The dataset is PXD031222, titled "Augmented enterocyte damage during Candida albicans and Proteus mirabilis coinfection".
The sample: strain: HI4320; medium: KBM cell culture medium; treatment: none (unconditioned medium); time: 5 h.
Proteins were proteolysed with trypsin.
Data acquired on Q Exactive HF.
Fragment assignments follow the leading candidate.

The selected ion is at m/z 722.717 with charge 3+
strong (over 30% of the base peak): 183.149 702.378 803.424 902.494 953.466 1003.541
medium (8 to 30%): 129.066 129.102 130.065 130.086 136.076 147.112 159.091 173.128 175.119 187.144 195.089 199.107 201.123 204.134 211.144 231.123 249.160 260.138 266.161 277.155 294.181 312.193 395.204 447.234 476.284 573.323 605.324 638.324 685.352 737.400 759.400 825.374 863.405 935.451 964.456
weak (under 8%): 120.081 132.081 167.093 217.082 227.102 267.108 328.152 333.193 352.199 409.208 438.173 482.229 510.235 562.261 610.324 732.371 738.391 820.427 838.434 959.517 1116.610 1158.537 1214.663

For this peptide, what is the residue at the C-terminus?
That is arginine (R).

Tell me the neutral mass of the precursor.
Neutral mass: 2165.129 Da; formula: (m/z − 1.00728) × 3.

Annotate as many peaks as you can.
175.119	y1 +R
476.284	y4 +TSL
605.324	y5 +E
702.378	y6 +P
803.424	y7 +T
902.494	y8 +V
1003.541	y9 +T
266.161	b2 +KH
395.204	b3 +E
482.229	b4 +S
638.324	b6 +GV
737.400	b7 +V
838.434	b8 +T
953.466	b9 +D
685.352	y6-NH3
820.427	b8-H2O
935.451	b9-H2O
173.128	internal VT-CO
183.149	internal PI-CO
199.107	internal TP
201.123	internal VT
211.144	internal PI
217.082	internal ES
227.102	internal PE
267.108	internal HE
294.181	internal PIT-H2O
312.193	internal PIT
328.152	internal TPE

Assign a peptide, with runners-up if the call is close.
KHESGVVTDPITVTPETSLR
Probability correct: 99%
Further peaks fit a co-eluting peptide: TWGHTMAVDGWGK [z=2] - y1 147.112, y2 204.134, y4 447.234, y5 562.261, y7 732.371, y8 863.405, y9 964.456, y11 1158.537